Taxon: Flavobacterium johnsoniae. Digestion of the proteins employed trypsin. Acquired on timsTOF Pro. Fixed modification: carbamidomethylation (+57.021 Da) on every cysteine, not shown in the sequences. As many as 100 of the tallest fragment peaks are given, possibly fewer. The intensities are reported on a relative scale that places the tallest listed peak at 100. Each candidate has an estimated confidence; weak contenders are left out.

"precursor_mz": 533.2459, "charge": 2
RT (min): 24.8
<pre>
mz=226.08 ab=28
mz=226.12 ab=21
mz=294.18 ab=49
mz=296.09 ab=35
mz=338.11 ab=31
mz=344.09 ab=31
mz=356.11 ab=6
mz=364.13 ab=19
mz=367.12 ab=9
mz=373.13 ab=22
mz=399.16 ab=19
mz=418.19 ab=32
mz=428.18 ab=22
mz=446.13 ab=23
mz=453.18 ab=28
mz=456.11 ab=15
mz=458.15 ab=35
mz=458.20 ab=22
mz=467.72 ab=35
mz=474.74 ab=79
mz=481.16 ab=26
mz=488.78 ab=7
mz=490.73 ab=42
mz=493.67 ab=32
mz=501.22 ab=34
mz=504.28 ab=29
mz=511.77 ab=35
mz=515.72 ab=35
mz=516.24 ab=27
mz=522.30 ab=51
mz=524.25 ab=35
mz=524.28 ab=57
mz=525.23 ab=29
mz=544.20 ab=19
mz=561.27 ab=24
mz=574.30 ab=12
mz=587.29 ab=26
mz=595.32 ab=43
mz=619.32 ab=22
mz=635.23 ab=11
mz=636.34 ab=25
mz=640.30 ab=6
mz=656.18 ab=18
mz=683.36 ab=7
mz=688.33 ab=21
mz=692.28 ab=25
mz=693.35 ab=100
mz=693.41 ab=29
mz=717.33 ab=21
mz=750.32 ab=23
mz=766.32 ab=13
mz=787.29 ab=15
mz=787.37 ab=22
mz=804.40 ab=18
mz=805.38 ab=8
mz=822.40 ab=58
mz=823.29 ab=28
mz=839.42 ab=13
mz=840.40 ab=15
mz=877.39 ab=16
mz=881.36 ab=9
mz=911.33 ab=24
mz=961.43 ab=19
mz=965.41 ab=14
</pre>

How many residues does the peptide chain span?
Peptide length = 9 residues.

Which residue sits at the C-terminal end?
The residue is lysine (K).

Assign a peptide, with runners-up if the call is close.
#1 NEEGNIDFK | very strong

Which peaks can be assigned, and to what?
ion	m/z
y6	693.35
y7	822.40
y4	522.30
y2	294.18
precursor-H2O++	524.25
y4-H2O	504.28
b2-H2O	226.08
y5	636.34
y5-NH3	619.32
b3	373.13
b5	544.20
y7-H2O	804.40
y7-NH3	805.38
b3-NH3	356.11

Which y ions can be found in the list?
y2, y4, y5, y6 and y7.

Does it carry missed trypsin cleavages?
No missed sites.

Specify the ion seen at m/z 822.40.
m/z 822.40, ion y7, the last 7 residues (EGNIDFK), charge 1+.